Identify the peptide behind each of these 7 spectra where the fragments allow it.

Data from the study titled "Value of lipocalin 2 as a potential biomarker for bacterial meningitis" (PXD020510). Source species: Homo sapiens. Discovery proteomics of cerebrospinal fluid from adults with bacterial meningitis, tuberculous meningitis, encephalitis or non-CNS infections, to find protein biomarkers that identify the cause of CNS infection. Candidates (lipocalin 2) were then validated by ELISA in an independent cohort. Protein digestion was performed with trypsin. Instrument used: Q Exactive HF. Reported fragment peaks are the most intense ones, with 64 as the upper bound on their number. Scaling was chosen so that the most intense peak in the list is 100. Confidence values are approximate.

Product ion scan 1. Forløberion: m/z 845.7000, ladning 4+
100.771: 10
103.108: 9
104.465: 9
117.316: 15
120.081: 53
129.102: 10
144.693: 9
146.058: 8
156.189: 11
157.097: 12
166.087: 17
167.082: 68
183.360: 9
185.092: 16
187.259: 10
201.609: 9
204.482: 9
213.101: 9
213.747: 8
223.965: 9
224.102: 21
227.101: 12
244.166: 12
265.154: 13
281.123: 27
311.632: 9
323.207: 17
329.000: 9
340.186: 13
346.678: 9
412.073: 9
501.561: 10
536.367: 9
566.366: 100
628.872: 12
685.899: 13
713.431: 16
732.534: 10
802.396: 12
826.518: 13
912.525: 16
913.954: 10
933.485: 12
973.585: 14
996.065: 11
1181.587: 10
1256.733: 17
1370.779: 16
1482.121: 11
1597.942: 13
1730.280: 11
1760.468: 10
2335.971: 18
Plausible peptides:
1. RPKPRPPTDICSCDDNLGRPSVFIFPPKPK with an M+2 precursor 55%
2. anything else 45%
Neutral mass: 3378.771 Da (M+2 peak)
Peak labels: 120.08 -> immonium F, 129.10 -> y1-18, 244.17 -> y2, 323.21 -> int PKP, 566.37 -> y5, 628.87 -> y11^2, 713.43 -> y6, 802.40 -> b22^3, 826.52 -> y7, 973.59 -> y8, 1256.73 -> y11

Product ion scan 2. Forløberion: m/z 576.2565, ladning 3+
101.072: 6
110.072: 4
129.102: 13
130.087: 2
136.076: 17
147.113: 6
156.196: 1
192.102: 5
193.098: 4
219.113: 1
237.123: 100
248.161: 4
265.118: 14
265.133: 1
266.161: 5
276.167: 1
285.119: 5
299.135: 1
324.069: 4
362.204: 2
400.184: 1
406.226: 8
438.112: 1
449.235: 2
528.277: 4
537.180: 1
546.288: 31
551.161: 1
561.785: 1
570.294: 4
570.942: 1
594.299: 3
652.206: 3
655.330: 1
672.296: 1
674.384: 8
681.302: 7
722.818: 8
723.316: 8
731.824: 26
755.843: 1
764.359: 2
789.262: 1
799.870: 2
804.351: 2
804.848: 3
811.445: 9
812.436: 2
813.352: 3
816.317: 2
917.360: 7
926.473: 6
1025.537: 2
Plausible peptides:
1. TYTC[+119.0041]NVDHKPSNTK 40%
2. anything else 60%
Neutral mass: 1725.748 Da
Peak labels: 110.07 -> immonium H, 129.10 -> y1-18, 130.09 -> y1-17, 136.08 -> immonium Y, 147.11 -> y1, 237.12 -> a2, 248.16 -> y2, 265.12 -> b2, 265.13 -> y5-17^2, 266.16 -> int HK, 299.14 -> int PSN, 324.07 -> int TC[+119.0041], 362.20 -> y3, 400.18 -> int PSNT, 406.23 -> y7^2, 438.11 -> int TC[+119.0041]N, 449.24 -> y4, 528.28 -> y5-18, 537.18 -> int TC[+119.0041]NV, 546.29 -> y5, 551.16 -> int C[+119.0041]NVD, 561.79 -> y10-17^2, 570.29 -> y10^2, 672.30 -> y11-18^2, 674.38 -> y6, 681.30 -> y11^2, 722.82 -> y12-18^2, 723.32 -> y12-17^2, 731.82 -> y12^2, 804.35 -> y13-18^2, 804.85 -> y13-17^2, 811.45 -> y7, 813.35 -> y13^2, 926.47 -> y8, 1025.54 -> y9

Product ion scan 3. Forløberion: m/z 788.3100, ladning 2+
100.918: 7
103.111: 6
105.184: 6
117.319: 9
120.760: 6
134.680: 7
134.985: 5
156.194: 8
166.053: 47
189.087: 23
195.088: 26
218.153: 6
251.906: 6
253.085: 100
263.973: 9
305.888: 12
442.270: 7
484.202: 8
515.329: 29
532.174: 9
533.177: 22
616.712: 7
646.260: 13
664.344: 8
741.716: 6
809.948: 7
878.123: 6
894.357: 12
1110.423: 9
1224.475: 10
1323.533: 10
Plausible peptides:
1. GHPQEESEESNVSM(+15.99) 85%
2. anything else 15%
Modified residues: oxidation on M14; Monoisotopic mass: 1574.6155 Da; Error: -6.4 ppm; Share of listed intensity explained: 55%; Source protein: Secretogranin-1 (CHGB, P05060); Neutral mass: 1574.605 Da; Specificity: one end was not made by the enzyme
Peak labels: 166.05 -> y1, 189.09 -> y2-64, 195.09 -> b2, 253.09 -> y2, 484.20 -> int PQEE, 894.36 -> b8, 1110.42 -> b10, 1224.48 -> b11, 1323.53 -> b12

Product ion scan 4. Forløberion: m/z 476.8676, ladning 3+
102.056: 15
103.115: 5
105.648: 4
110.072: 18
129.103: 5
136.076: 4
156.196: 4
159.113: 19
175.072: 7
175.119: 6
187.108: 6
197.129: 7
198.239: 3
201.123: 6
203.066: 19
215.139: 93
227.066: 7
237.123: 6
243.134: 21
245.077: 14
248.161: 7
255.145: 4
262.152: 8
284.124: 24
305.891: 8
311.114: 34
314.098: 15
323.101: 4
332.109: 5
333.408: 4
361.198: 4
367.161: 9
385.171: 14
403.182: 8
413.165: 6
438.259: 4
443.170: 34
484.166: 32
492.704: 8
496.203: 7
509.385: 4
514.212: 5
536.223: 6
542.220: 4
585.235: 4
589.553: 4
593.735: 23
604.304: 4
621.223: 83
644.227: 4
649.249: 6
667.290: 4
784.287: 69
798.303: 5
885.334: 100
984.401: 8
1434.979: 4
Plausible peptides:
1. LEDSVTYHC[+119.0041]SR 40%
2. anything else 60%
Neutral mass: 1427.581 Da
Peak labels: 102.06 -> immonium E, 110.07 -> immonium H, 136.08 -> immonium Y, 159.11 -> int SV-28, 175.07 -> int DS-28, 175.12 -> y1, 187.11 -> int SV, 201.12 -> int VT, 203.07 -> int DS, 215.14 -> a2, 227.07 -> int ED-18, 243.13 -> b2, 245.08 -> int ED, 262.15 -> y2, 311.11 -> y4^2, 314.10 -> int EDS-18, 332.11 -> int EDS, 403.18 -> int DSVT, 443.17 -> y6^2, 484.17 -> y3, 492.70 -> y7^2, 536.22 -> y8^2, 593.74 -> y9^2, 621.22 -> y4, 649.25 -> y10-18^2, 784.29 -> y5, 885.33 -> y6, 984.40 -> y7

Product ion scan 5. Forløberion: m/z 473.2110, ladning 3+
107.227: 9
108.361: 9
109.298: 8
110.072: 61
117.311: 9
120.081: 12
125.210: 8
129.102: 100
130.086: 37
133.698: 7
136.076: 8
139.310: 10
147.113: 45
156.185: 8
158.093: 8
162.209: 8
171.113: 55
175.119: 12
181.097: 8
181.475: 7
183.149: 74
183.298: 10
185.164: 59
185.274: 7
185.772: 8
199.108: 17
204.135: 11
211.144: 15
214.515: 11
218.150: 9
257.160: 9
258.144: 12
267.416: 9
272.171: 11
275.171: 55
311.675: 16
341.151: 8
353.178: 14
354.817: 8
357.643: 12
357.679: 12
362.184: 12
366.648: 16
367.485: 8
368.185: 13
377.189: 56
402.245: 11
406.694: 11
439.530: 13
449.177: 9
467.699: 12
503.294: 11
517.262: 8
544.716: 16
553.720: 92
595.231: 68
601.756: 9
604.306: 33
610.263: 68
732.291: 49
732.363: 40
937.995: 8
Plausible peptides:
1. TPLGDTTHTC[+119.0041]PR 40%
2. anything else 60%
Neutral mass: 1416.611 Da
Peak labels: 110.07 -> immonium H, 158.09 -> y1-17, 171.11 -> a2, 175.12 -> y1, 181.10 -> b2-18, 199.11 -> b2, 272.17 -> y2, 357.64 -> y5-18^2, 366.65 -> y5^2, 439.53 -> y11^3, 467.70 -> y7^2, 544.72 -> y9-18^2, 553.72 -> y9^2, 595.23 -> y4, 601.76 -> y10-17^2, 610.26 -> y10^2, 732.29 -> y5

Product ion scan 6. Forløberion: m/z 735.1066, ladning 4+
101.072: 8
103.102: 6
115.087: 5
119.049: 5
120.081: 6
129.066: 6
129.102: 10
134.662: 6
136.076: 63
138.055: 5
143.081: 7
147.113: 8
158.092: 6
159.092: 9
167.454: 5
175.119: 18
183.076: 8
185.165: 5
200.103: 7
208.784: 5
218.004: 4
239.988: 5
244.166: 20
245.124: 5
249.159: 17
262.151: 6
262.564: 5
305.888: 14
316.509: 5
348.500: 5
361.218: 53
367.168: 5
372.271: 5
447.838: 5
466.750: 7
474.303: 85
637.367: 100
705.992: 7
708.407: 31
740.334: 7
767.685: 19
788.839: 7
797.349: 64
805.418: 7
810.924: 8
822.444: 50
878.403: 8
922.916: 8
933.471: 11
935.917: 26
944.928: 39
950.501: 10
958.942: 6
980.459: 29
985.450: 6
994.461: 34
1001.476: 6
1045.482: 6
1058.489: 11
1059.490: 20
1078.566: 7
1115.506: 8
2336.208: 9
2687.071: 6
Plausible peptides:
1. W[+15.9949]TGRPTCRDTSCVNPPTVQNAYIVSR 20%
2. WTGRP[+15.9949]TCRDTSCVNPPTVQNAYIVSR 15%
3. anything else 65%
Neutral mass: 2936.397 Da
Peak labels, assuming the first: 101.07 -> immonium Q, 136.08 -> immonium Y, 158.09 -> y1-17, 159.09 -> immonium W, 175.12 -> y1, 245.12 -> y2-17, 262.15 -> y2, 361.22 -> y3, 466.75 -> y8-18^2, 474.30 -> y4, 637.37 -> y5, 705.99 -> b19^3, 708.41 -> y6, 740.33 -> b13^2, 767.69 -> b21^3, 788.84 -> b14-17^2, 797.35 -> b14^2, 805.42 -> y7-17, 822.44 -> y7, 933.47 -> y8-17, 935.92 -> b17-18^2, 944.93 -> b17^2, 950.50 -> y8, 985.45 -> b18-18^2, 994.46 -> b18^2, 1058.49 -> b19^2, 1115.51 -> b20^2

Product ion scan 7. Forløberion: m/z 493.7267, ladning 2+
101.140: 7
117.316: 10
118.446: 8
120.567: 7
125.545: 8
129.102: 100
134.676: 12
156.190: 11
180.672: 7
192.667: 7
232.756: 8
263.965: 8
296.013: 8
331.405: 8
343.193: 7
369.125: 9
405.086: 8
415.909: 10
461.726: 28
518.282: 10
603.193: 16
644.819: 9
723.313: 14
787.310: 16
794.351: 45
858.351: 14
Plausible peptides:
1. KAALSM[+15.9949]C[+119.0041]K 40%
2. anything else 60%
Neutral mass: 985.439 Da
Peak labels: 129.10 -> y1-18, 369.13 -> y2, 461.73 -> precursor-64^2, 603.19 -> y4, 723.31 -> y6-64, 787.31 -> y6, 794.35 -> y7-64, 858.35 -> y7